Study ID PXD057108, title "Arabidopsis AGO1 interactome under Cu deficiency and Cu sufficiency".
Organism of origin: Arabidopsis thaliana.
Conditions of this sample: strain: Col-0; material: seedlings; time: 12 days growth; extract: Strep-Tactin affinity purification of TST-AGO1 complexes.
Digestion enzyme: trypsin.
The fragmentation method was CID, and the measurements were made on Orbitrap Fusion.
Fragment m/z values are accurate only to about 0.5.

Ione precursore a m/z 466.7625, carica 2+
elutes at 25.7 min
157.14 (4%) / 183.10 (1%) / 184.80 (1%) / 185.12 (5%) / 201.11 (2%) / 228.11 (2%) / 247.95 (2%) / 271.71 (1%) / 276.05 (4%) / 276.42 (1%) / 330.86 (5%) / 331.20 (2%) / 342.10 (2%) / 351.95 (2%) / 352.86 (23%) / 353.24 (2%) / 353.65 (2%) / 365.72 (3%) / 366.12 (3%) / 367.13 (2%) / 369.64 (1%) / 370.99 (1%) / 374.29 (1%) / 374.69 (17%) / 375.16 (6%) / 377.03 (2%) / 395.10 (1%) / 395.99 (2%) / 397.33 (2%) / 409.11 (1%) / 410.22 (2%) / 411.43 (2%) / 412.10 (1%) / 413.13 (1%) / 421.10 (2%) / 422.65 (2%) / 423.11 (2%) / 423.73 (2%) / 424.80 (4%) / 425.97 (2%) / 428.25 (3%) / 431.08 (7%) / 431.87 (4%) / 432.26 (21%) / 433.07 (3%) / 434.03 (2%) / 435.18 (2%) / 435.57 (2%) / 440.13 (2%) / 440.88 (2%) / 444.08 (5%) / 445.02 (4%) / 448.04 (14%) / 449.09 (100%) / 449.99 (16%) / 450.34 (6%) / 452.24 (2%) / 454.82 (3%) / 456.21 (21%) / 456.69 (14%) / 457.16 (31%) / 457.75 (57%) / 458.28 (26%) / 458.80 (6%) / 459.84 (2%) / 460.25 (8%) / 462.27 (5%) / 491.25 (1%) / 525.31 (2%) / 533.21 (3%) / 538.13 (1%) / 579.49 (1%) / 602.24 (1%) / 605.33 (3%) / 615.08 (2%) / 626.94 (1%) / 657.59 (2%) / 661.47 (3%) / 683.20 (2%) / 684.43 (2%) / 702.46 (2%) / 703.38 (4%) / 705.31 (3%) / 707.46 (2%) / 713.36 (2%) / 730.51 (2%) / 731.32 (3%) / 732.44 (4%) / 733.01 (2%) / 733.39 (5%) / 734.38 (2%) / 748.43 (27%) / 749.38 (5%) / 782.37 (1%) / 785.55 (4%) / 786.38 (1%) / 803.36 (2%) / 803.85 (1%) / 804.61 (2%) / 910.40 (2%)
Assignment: AISQASVTR
Match confidence: 99%
Modified residues: none | Calculated monoisotopic mass: 931.5087 Da | Error: +1.9 ppm | Bonds covered: 6 of 8 | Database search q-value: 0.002 | Measured neutral mass: 931.510 Da | Order taken from the database: A1-I2, T8-R9
Peaks accounted for: 457.75 is parent-H2O²⁺ | 748.43 is y7 | 374.69 is y7²⁺ | 375.16 is y3 | 462.27 is y4 | 749.38 is y7 13C | 185.12 is b2 | 276.05 is y2 | 661.47 is y6 | 533.21 is y5 | 731.32 is y7-NH3